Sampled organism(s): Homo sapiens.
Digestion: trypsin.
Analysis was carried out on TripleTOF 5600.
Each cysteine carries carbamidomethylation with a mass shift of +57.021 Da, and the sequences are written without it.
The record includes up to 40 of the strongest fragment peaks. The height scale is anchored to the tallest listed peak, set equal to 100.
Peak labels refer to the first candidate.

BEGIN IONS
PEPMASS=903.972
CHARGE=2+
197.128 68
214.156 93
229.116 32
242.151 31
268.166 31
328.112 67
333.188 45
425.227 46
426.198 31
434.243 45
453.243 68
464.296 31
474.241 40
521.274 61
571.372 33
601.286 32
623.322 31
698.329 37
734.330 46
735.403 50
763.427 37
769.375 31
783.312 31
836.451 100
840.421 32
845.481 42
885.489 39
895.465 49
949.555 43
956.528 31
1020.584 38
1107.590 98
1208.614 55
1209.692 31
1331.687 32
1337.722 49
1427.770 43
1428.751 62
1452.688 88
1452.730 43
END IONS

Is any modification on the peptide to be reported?
The answer is no.

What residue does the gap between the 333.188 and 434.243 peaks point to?
The gap equals 101.055 and corresponds to threonine (T), which has a residue mass of 101.048.

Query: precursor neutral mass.
1805.929 Da, where the mass equals 2 times (m/z − 1.00728).

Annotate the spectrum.
333.188: y2 +WK, 434.243: y3 +T, 521.274: y4 +S, 735.403: y6 +LT, 836.451: y7 +T, 1020.584: y9 +AI, 1107.590: y10 +S, 1452.730: y13 +DET, 242.151: b2 +QL, 453.243: b4-NH3, 769.375: b7-H2O, 840.421: b8-H2O, 214.156: a2, 895.465: precursor-NH3++

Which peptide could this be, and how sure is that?
1. QLLDETSAITLTSTWK (confidence 0.99)

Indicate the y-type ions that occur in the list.
y2, y3, y4, y6, y7, y9, y10 and y13.